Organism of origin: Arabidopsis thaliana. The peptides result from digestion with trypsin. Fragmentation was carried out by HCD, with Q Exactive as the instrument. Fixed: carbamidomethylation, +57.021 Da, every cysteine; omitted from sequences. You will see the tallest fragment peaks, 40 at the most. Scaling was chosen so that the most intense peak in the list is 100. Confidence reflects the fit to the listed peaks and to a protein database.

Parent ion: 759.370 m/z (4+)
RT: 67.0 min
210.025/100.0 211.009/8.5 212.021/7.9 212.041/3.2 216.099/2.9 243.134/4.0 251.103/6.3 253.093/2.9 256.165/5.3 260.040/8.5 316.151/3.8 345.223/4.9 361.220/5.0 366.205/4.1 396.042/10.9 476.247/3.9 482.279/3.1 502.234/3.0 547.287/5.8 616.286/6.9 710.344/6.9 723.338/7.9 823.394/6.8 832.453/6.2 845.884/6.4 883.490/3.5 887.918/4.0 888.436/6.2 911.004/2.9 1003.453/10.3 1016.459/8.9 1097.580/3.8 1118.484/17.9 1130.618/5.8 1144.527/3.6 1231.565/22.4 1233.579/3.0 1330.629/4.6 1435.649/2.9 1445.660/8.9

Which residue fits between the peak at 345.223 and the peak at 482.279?
Observed difference: 137.056. Matching residue: histidine (H). Residue mass: 137.059.

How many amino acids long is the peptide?
Its length is 27 residues.

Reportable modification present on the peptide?
Negative.

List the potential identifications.
1. VVGILESQGVDYETVDVLDDEYNHGLR - 0.99

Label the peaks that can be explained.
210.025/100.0[unassigned] 211.009/8.5[unassigned] 212.021/7.9[unassigned] 212.041/3.2[unassigned] 216.099/2.9[unassigned] 243.134/4.0[unassigned] 251.103/6.3[unassigned] 253.093/2.9[unassigned] 256.165/5.3[b3] 260.040/8.5[unassigned] 316.151/3.8[TVD internal] 345.223/4.9[y3] 361.220/5.0[unassigned] 366.205/4.1[unassigned] 396.042/10.9[unassigned] 476.247/3.9[unassigned] 482.279/3.1[y4] 502.234/3.0[y8++] 547.287/5.8[unassigned] 616.286/6.9[y10++] 710.344/6.9[unassigned] 723.338/7.9[y12++] 823.394/6.8[y14++] 832.453/6.2[unassigned] 845.884/6.4[unassigned] 883.490/3.5[b9] 887.918/4.0[y15++] 888.436/6.2[y7] 911.004/2.9[unassigned] 1003.453/10.3[y8] 1016.459/8.9[unassigned] 1097.580/3.8[b11] 1118.484/17.9[y9] 1130.618/5.8[unassigned] 1144.527/3.6[unassigned] 1231.565/22.4[y10] 1233.579/3.0[unassigned] 1330.629/4.6[y11] 1435.649/2.9[unassigned] 1445.660/8.9[y12]

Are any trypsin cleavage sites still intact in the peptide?
None present.